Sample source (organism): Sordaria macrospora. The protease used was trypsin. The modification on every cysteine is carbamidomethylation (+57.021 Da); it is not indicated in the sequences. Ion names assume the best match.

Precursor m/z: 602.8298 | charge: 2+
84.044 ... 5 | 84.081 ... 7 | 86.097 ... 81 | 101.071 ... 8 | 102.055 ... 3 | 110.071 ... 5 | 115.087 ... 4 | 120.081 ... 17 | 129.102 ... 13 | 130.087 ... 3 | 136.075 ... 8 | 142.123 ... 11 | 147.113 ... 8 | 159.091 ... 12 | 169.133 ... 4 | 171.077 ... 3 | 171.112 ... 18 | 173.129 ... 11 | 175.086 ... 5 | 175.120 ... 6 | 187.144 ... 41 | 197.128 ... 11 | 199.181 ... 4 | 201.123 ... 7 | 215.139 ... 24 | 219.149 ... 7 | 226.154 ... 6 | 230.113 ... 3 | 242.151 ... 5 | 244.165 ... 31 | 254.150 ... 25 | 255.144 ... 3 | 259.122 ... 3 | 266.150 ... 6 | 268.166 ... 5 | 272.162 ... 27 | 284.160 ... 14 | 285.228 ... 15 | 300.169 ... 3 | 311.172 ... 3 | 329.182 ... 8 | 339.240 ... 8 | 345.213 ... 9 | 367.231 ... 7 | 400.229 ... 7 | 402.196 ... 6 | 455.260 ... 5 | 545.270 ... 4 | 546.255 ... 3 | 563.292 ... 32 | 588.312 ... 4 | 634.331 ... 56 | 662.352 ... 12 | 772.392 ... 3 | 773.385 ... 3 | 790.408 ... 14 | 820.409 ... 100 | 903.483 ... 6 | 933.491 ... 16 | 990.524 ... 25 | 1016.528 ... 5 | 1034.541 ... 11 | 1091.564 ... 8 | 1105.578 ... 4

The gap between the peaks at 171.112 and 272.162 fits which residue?
The spacing of 101.050 matches threonine (T), whose residue mass is 101.048.

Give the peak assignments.
- 175.120: y1+ +R
- 400.229: y3+ +QP
- 563.292: y4+ +Y
- 634.331: y5+ +A
- 820.409: y6+ +W
- 1034.541: y8+ +TL
- 1105.578: y9+ +A
- 171.112: b2+ +VA
- 272.162: b3+ +T
- 933.491: b8+
- 255.144: y2-NH3+
- 402.196: y6-NH3++
- 1016.528: y8-H2O+
- 254.150: b3-H2O+
- 367.231: b4-H2O+
- 244.165: a3+
- 187.144: int(TL-CO)
- 197.128: int(TL-H2O)
- 215.139: int(TL)
- 300.169: int(LW)
- 84.044: imm. Q-NH3
- 86.097: imm. L/I
- 101.071: imm. Q
- 136.075: imm. Y
- 159.091: imm. W

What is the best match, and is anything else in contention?
VATLWAYQPR (0.99)

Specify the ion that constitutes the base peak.
The peak at m/z 820.409 belongs to y6+, i.e. the last 6 residues (WAYQPR), charge 1+.

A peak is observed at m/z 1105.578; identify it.
m/z 1105.578 is y9+: the last 9 residues (ATLWAYQPR), charge 1+.

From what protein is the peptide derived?
SH3 domain-containing protein (SMACR_04754, A0A8S9A460), residues 530 to 539.